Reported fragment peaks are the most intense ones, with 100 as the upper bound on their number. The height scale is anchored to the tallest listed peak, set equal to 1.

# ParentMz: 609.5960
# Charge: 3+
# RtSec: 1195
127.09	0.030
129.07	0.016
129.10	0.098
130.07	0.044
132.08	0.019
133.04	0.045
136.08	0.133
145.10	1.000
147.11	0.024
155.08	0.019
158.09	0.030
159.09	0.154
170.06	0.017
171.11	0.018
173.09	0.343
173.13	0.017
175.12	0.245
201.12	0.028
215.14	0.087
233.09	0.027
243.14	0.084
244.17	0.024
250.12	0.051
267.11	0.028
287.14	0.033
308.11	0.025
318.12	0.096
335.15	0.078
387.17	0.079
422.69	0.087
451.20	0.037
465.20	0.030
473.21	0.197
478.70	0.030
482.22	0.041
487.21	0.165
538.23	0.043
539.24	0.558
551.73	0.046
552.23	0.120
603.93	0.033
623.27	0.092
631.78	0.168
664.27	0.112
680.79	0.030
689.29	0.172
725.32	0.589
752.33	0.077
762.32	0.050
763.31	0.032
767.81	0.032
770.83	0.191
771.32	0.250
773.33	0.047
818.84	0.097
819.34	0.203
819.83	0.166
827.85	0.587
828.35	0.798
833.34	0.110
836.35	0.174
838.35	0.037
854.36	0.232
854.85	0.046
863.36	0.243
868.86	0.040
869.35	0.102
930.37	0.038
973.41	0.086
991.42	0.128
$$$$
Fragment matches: 133.04 imm(C(cam)), 136.08 imm(Y), 145.10 a2+, 155.08 b2-H2O+, 158.09 y1-NH3+, 159.09 imm(W), 173.09 b2+, 175.12 y1+, 267.11 internal HE, 287.14 b3+, 308.11 internal FC[Carbamidomethyl], 318.12 y2-NH3+, 335.15 y2+, 465.20 y3-NH3+, 482.22 y3+, 487.21 b8++, 538.23 internal RDHE, 539.24 y4+, 551.73 b9++, 552.23 y12+++, 623.27 y9-NH3++, 631.78 y9++, 664.27 b11-H2O++, 689.29 y10++, 725.32 y5+, 762.32 y11-NH3++, 770.83 y11++, 771.32 y11++ M+1, 818.84 y12-H2O++, 827.85 y12++, 828.35 y12++ M+1, 836.35 b7+, 854.36 y6+, 854.85 y13-NH3++, 863.36 y13++, 973.41 b8+, 991.42 y7+
Interpretation: TANYDRDHEWGFC[Carbamidomethyl]R
Confidence: 99%
Other candidates: none found
Modifications: carbamidomethylation on C13
Elemental formula: C78H107N25O25S
Mass error: +3.9 ppm
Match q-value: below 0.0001
Species: Mus musculus
Residues the ladder does not order: R6-D7

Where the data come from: Source species: Mus musculus. Peptides were generated by digestion with trypsin. Data acquired on Q Exactive.